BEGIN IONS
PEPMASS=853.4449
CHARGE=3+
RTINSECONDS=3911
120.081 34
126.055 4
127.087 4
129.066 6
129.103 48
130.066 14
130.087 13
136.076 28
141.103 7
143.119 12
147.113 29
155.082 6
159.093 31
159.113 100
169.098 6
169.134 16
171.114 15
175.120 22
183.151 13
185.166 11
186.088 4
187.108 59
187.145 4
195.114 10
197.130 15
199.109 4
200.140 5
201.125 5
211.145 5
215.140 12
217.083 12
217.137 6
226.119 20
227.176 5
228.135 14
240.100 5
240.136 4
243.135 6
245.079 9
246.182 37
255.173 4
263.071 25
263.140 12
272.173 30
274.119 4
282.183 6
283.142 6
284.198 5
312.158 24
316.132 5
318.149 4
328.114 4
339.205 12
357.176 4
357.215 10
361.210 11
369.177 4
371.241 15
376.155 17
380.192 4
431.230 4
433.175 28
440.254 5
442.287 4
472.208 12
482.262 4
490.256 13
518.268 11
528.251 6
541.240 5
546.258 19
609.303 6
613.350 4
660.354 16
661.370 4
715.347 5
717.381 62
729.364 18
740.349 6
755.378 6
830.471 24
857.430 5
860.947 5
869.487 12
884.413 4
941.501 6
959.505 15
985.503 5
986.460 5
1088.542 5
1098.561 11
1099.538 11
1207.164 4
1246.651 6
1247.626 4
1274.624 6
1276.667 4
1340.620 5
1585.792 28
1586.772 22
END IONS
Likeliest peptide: SVIGLM(ox)DIKPVDWEEIGGLEDVK [very high, 99%]
Monoisotopic mass: 2557.2986 Da
Mass error: +5.6 ppm
Explained intensity: 51%
Backbone bonds with an ion: 14 of 22
Observed mass: 2557.313 Da
Assignments: [(159.113, "a2"), (717.381, "y7"), (187.108, "b2"), (129.103, "y1-H2O"), (246.182, "y2"), (159.093, "W immonium"), (147.113, "y1"), (1585.792, "y14"), (433.175, "internal-GLM(ox)D"), (312.158, "internal-PVD"), (830.471, "y8"), (376.155, "internal-LM(ox)D"), (660.354, "y6"), (959.505, "y9"), (228.135, "internal-IGG"), (490.256, "y4"), (130.087, "y1-NH3"), (339.205, "b4-H2O"), (1099.538, "b20(2+)"), (361.210, "y3"), (357.215, "b4"), (1274.624, "y11"), (169.098, "b2-H2O"), (282.183, "b3-H2O"), (941.501, "y9-H2O"), (284.198, "internal-IGL"), (1088.542, "y10"), (440.254, "internal-KPVD"), (857.430, "y15(2+)"), (318.149, "internal-GLM(ox)"), (431.230, "internal-IGLM(ox)"), (357.176, "internal-EIGG")]

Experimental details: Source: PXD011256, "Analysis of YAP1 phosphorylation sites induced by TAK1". This one is from Homo sapiens. The sample: strain: HEK293T; material: cells; genotype: Flag-YAP with HA-TAK1 overexpression; extract: anti-Flag immunoprecipitate (YAP). Digestion enzyme: trypsin. MS2 spectra: HCD, acquired on LTQ Orbitrap Elite.